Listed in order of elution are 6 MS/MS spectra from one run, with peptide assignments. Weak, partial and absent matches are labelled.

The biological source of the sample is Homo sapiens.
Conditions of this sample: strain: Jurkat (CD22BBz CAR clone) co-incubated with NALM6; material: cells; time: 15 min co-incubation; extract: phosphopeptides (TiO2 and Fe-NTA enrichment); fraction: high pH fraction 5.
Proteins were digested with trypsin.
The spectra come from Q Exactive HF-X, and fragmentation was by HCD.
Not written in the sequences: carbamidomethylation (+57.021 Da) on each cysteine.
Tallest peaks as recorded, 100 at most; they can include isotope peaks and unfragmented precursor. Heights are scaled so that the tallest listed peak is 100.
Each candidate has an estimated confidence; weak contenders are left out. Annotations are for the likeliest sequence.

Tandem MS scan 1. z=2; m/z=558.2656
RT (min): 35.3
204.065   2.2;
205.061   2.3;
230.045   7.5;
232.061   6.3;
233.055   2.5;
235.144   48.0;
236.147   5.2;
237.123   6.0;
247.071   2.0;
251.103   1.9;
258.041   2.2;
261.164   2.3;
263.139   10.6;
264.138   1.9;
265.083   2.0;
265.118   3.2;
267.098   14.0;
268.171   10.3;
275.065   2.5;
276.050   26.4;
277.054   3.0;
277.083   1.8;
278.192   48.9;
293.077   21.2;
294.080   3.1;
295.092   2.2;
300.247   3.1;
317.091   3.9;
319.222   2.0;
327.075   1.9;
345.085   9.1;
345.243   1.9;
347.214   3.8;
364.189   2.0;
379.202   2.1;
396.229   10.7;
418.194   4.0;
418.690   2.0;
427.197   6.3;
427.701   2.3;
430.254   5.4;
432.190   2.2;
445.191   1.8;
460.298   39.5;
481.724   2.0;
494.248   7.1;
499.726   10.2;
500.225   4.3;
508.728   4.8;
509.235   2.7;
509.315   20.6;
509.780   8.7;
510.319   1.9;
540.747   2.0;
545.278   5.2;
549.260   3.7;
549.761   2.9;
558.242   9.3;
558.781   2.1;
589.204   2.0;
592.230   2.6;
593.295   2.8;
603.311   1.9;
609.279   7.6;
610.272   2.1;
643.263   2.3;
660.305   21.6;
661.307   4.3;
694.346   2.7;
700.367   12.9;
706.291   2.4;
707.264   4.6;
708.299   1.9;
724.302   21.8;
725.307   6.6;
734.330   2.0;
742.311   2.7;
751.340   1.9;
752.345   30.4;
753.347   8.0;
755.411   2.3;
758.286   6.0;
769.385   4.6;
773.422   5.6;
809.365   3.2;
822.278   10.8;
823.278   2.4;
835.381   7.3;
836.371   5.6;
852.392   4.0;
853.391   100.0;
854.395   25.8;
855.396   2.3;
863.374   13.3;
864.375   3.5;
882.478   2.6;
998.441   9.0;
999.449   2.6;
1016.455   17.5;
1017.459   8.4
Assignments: 268.171 y2 +SR(+6); 396.229 y3 +Q; 509.315 y4 +I; 752.345 y5 +Y(ph); 853.391 y6 +T; 427.197 y6²⁺; 1016.455 y7 +Y; 508.728 y7²⁺; 263.139 b2 +VY; 364.189 b3 +T; 379.202 y3-NH3; 734.330 y5-H2O; 835.381 y6-H2O; 836.371 y6-NH3; 418.194 y6-H2O²⁺; 418.690 y6-NH3²⁺; 998.441 y7-H2O; 499.726 y7-H2O²⁺; 589.204 b4-H2O; 235.144 a2; 549.260 p-H2O²⁺; 237.123 internal YT-CO; 265.118 internal YT; 317.091 internal TY(ph)-CO; 327.075 internal TY(ph)-H2O; 345.085 internal TY(ph); 236.147 a2 iso1; 427.701 y6²⁺ iso1; 500.225 y7-H2O²⁺ iso1; 510.319 y4 iso1; 549.761 p-H2O²⁺ iso1; 753.347 y5 iso1; 854.395 y6 iso1; 855.396 y6 iso2; 999.449 y7-H2O iso1; 1017.459 y7 iso1
Possible sequences:
1. VYTY(ph)IQSR(+6) | 99%
Error: +1.0 ppm
Share of listed intensity explained: 49%
Bond coverage: 6 of 7
Order not fixed by the main ion series: S7-R8

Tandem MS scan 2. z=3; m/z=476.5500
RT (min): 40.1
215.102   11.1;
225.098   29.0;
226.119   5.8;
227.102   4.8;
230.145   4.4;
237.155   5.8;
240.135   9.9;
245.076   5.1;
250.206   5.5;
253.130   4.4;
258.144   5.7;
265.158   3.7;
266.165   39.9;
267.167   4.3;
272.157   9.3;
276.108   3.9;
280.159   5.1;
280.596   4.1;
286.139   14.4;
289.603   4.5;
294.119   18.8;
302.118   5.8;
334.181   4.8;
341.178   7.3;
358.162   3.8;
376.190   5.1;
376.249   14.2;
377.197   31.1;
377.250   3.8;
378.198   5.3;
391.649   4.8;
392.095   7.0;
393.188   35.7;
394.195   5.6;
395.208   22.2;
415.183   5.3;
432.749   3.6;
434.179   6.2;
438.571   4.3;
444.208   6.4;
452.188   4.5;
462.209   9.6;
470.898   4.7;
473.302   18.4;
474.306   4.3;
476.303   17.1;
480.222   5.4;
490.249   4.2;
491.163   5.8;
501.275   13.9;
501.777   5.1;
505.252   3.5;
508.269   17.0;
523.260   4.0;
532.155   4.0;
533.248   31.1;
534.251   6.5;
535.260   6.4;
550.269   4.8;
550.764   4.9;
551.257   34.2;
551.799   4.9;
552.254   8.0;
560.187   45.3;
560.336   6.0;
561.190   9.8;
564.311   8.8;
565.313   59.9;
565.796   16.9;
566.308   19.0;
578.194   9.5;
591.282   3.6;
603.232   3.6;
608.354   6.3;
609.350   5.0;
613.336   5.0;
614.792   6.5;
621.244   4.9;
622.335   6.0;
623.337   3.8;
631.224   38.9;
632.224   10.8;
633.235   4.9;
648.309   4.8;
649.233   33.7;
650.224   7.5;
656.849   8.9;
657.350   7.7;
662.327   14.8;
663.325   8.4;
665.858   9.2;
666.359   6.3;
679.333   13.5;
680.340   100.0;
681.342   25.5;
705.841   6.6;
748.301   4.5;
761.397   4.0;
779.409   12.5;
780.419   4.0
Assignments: 266.165 y2 +DK(+4); 395.208 y3 +E; 565.313 y5 +GL; 680.340 y6 +D; 779.409 y7 +V; 225.098 b2 +SH; 392.095 b3 +S(ph); 491.163 b4 +V; 578.194 b5 +S; 289.603 b5²⁺; 649.233 b6 +A; 748.301 b7 +V; 377.197 y3-H2O; 662.327 y6-H2O; 761.397 y7-H2O; 294.119 b3-H3PO4; 393.188 b4-H3PO4; 480.222 b5-H3PO4; 560.187 b5-H2O; 280.596 b5-H2O²⁺; 551.257 b6-H3PO4; 631.224 b6-H2O; 215.102 internal VD; 240.135 internal VSA-H2O; 245.076 internal ED; 258.144 internal VSA; 286.139 internal AVD; 358.162 internal LED; 415.183 internal DGLE; 267.167 y2 iso1; 378.198 y3-H2O iso1; 394.195 b4-H3PO4 iso1; 561.190 b5-H2O iso1; 632.224 b6-H2O iso1; 663.325 y6-H2O iso1; 681.342 y6 iso1; 780.419 y7 iso1
Possible sequences:
1. SHS(ph)VSAVDGLEDK(+4) | 95%
Error: +0.2 ppm
Share of listed intensity explained: 60%
Bond coverage: 9 of 12
Protein match: Treslin (TICRR, Q7Z2Z1)
Order not fixed by the main ion series: S1-H2, G9-L10, D12-K13

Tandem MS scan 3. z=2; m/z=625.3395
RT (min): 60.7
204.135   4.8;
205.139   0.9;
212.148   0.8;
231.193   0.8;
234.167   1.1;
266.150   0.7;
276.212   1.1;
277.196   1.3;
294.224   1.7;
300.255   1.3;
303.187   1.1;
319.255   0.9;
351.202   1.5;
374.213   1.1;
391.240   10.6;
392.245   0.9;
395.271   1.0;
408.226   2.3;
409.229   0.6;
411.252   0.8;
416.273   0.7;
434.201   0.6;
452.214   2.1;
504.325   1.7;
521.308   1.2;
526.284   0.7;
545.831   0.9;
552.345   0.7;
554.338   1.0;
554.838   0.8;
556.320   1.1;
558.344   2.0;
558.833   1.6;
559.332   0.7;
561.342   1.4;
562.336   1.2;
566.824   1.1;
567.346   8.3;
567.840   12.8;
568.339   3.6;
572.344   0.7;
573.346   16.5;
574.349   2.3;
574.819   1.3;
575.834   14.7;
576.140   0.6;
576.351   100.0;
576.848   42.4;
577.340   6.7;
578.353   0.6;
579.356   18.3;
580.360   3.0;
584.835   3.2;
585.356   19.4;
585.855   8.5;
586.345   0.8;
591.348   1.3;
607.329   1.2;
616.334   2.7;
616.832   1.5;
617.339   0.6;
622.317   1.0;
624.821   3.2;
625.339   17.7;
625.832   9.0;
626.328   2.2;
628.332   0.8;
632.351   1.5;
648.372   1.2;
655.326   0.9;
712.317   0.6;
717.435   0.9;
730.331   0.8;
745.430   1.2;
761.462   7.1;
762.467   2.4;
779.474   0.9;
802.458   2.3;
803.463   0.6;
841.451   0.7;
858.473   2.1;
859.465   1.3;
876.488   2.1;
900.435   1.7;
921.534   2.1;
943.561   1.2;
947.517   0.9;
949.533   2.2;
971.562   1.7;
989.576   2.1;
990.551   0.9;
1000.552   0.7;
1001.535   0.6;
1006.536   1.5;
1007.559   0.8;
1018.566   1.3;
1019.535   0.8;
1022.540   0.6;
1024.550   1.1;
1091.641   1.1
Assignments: 294.224 y2 +LR(+6); 395.271 y3 +T; 579.356 y5 +PS; 276.212 b2 +R(+6)I; 391.240 b3 +D; 504.325 b4 +I; 277.196 y2-NH3; 561.342 y5-H2O; 648.372 y6-H3PO4; 761.462 y7-H3PO4; 876.488 y8-H3PO4; 989.576 y9-H3PO4; 374.213 b3-NH3; 573.346 b5-H3PO4; 858.473 b8-H3PO4; 971.562 b9-H3PO4; 576.351 p-H3PO4²⁺; 616.334 p-H2O²⁺; 625.339 p²⁺; 392.245 b3 iso1; 574.349 b5-H3PO4 iso1; 576.848 p-H3PO4²⁺ iso1; 580.360 y5 iso1; 616.832 p-H2O²⁺ iso1; 617.339 p-H2O²⁺ iso2; 762.467 y7-H3PO4 iso1
Possible sequences:
1. R(+6)IDIS(ph)PSTLR(+6) | 99%
Error: +1.1 ppm
Share of listed intensity explained: 60%
Bond coverage: 6 of 9
Protein match: Bcl-2-associated transcription factor 1 (BCLAF1, Q9NYF8)
Order not fixed by the main ion series: R1-I2, P6-S7, L9-R10

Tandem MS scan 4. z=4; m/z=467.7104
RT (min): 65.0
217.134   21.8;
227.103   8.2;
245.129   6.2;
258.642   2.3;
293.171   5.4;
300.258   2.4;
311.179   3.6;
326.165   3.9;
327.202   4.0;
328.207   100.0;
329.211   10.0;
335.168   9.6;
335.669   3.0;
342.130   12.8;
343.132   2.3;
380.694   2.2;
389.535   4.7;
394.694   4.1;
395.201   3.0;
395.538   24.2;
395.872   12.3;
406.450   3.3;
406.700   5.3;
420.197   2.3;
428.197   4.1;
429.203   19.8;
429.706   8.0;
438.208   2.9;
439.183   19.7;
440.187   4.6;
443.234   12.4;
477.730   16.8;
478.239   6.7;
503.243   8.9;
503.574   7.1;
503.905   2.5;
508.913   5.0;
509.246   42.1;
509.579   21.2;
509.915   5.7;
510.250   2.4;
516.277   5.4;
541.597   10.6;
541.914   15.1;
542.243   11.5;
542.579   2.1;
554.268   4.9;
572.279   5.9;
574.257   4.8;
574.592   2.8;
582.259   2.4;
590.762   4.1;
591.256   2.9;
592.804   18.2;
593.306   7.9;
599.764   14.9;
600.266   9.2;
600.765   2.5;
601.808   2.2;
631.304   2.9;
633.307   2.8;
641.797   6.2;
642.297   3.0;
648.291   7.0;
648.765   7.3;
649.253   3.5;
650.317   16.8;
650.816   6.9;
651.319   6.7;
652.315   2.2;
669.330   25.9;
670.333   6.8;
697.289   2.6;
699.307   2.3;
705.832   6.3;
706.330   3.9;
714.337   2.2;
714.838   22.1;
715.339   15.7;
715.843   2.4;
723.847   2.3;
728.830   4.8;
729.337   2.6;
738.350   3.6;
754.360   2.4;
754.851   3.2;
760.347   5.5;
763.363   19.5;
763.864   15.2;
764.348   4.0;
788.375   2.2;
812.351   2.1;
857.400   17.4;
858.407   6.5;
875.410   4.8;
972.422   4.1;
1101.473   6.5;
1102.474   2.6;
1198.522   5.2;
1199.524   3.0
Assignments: -
Possible sequences: no reliable match

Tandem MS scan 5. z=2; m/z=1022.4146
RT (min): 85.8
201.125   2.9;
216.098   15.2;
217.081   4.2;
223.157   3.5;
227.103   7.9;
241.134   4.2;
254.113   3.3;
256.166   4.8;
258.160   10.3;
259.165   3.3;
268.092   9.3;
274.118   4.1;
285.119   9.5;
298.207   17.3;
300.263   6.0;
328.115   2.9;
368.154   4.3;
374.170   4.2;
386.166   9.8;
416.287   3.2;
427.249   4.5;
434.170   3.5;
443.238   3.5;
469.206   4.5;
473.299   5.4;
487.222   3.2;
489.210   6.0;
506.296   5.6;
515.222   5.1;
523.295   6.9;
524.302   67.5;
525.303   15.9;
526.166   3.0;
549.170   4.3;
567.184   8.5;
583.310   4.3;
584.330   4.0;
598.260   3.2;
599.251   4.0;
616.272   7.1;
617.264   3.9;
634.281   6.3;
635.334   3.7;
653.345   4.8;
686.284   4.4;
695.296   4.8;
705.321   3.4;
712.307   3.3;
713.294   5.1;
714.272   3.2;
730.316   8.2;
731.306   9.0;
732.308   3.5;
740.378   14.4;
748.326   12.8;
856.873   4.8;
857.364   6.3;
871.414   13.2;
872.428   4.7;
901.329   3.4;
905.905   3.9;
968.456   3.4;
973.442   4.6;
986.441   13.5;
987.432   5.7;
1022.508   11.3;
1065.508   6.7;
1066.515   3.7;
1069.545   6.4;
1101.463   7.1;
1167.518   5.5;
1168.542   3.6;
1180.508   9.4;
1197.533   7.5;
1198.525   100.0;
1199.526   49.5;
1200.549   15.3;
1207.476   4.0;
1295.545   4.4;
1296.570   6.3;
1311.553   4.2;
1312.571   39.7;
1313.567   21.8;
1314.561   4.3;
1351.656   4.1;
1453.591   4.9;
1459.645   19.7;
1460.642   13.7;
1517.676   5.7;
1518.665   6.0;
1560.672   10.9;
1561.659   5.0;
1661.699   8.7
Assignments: 298.207 y2 +FK(+4); 427.249 y3 +E; 524.302 y4 +P; 653.345 y5 +E; 740.378 y6 +S; 871.414 y7 +M; 986.441 y8 +D; 1101.463 y9 +D; 1198.525 y10 +P; 1312.571 y11 +N; 1459.645 y12 +F; 730.316 y12²⁺; 1560.672 y13 +T; 1661.699 y14 +T; 216.098 b2 +SQ; 506.296 y4-H2O; 635.334 y5-H2O; 1180.508 y10-H2O; 1295.545 y11-NH3; 285.119 b3-H3PO4; 386.166 b4-H3PO4; 487.222 b5-H3PO4; 567.184 b5-H2O; 634.281 b6-H3PO4; 748.326 b7-H3PO4; 973.442 p-H3PO4²⁺; 217.081 internal SE; 227.103 internal EP; 328.115 internal PDD; 374.170 internal PEF; 525.303 y4 iso1; 1199.526 y10 iso1; 1313.567 y11 iso1; 1314.561 y11 iso2; 1460.642 y12 iso1
Possible sequences:
1. SQS(ph)TTFNPDDMSEPEFK(+4) | 90%
2. SQST(ph)TFNPDDMSEPEFK(+4) | 5%
Error: +1.4 ppm
Share of listed intensity explained: 65%
Bond coverage: 14 of 16
Protein match: Liprin-beta-1 (PPFIBP1, Q86W92)
Order not fixed by the main ion series: S1-Q2, F16-K17

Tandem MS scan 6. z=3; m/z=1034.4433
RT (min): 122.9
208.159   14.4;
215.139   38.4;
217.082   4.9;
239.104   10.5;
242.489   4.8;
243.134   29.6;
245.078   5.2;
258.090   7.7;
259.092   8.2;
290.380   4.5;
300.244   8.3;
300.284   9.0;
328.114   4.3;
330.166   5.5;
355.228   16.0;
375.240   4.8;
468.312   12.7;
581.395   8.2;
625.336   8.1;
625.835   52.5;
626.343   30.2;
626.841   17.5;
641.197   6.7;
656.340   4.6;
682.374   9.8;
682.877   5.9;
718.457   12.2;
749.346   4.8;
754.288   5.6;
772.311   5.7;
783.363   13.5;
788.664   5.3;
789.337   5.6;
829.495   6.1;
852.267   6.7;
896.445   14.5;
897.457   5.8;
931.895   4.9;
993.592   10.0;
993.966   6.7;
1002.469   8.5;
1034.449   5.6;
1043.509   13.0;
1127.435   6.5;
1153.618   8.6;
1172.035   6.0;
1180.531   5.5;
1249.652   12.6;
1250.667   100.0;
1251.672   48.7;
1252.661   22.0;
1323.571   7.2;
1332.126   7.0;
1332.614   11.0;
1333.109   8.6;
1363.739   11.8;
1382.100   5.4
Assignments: 208.159 y2 +GK(+4); 355.228 y3 +F; 468.312 y4 +L; 581.395 y5 +L; 718.457 y6 +H; 993.592 y8 +FQ; 1153.618 y9 +C; 1250.667 y10 +P; 625.835 y10²⁺; 1363.739 y11 +L; 682.374 y11²⁺; 243.134 b2 +LE; 330.166 b3 +S; 789.337 b7; 829.495 y7-NH3; 772.311 b7-NH3; 215.139 a2; 217.082 internal ES; 245.078 internal ED; 258.090 internal PC; 259.092 internal EE; 783.363 internal PCFQHL; 682.877 y11²⁺ iso1; 1251.672 y10 iso1
Possible sequences:
1. LESSEENLS(ph)S(ph)EDEELPCFQHLLFGK(+4) | 35%
2. LESS(ph)EENLS(ph)SEDEELPCFQHLLFGK(+4) | 30%
3. LESS(ph)EENLSS(ph)EDEELPCFQHLLFGK(+4) | 25%
Protein match: Breast cancer type 1 susceptibility protein (BRCA1, P38398)